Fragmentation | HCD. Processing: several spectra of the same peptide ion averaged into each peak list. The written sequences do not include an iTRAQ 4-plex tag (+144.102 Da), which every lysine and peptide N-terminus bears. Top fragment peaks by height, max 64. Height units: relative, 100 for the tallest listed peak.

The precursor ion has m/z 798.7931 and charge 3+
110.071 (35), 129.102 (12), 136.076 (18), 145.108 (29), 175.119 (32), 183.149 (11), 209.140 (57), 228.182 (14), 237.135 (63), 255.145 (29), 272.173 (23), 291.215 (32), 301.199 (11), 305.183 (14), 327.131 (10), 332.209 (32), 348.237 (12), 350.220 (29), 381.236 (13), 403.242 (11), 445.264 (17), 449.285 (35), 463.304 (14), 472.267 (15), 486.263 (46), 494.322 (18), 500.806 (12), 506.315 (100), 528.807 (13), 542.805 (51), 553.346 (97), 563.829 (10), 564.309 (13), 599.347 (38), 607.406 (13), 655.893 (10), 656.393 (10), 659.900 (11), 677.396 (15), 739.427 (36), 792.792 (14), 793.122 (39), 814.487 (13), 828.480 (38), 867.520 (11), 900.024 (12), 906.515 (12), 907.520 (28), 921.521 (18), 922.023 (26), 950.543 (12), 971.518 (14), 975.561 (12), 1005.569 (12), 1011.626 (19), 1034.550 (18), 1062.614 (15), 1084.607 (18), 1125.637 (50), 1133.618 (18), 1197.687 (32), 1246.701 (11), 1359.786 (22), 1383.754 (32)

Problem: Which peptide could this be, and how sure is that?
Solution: GSRPQGPFLIADKWPALPR
Conf.: 99%

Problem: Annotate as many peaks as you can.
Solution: 145.11 intact tag; 175.12 y_1; 255.15 y_2-NH3; 272.17 y_2; 445.26 b_3; 486.26 b_8 2+; 506.32 y_7 2+; 542.81 b_9 2+; 553.35 y_5; 563.83 y_8 2+; 599.35 b_10 2+; 655.89 y_10 2+; 656.39 y_10 2+ isotope; 739.43 y_6; 792.79 parent-H2O 3+; 793.12 parent-NH3 3+; 828.48 b_13 2+; 921.52 b_14 2+; 922.02 b_14 2+ isotope; 971.52 b_8; 975.56 y_16 2+; 1005.57 b_16 2+; 1011.63 y_7; 1084.61 b_9; 1197.69 b_10; 1383.75 b_12

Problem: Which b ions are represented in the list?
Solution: b3, b8, b9, b10, b12, b13, b14 and b16.